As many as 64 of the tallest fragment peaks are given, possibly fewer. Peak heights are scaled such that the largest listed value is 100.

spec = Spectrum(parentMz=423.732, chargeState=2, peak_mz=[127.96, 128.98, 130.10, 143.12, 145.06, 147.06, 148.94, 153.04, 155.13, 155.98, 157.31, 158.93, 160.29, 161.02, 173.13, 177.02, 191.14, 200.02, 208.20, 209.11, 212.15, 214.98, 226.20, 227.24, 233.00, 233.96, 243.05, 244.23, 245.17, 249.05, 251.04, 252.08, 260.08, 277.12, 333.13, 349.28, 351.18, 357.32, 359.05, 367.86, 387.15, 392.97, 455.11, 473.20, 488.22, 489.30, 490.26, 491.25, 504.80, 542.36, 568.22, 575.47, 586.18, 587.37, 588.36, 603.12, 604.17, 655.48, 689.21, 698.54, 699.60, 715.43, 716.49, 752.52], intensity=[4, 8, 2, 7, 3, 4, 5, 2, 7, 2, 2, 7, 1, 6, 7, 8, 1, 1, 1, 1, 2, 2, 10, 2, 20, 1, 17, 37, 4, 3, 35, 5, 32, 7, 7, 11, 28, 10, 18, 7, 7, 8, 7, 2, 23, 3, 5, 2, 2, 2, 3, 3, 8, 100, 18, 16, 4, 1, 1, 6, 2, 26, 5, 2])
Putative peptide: MQVMIPK [99%]
Formula: C37H67N9O9S2
Share of listed intensity explained: 57%
Bond coverage: 6 of 6
Source protein: 3'-5' exonuclease DinG (dinG, P54394)
Position in protein: 719-725
Species: Bacillus subtilis
Measured neutral mass: 845.449 Da
Residues whose order the peaks leave open: none
Fragment ions: 147.06 -> y1, 244.23 -> y2, 357.32 -> y3, 488.22 -> y4, 587.37 -> y5, 715.43 -> y6, 260.08 -> b2, 359.05 -> b3, 490.26 -> b4, 603.12 -> b5, 226.20 -> y2-H2O, 243.05 -> b2-NH3, 473.20 -> b4-NH3, 586.18 -> b5-NH3, 489.30 -> y4 isotope, 588.36 -> y5 isotope, 604.17 -> b5 isotope, 716.49 -> y6 isotope

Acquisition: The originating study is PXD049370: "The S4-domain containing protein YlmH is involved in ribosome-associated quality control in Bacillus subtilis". The sample originates from Bacillus subtilis subsp. subtilis str. 168. Sample details: strain: 168; material: cells; medium: LB; extract: anti-FLAG affinity pull-down, in-gel tryptic digest. Proteins were proteolysed with trypsin. Tandem mass spectra were obtained on Q Exactive Plus. Fragment masses are of low resolution, good to about 0.5 m/z.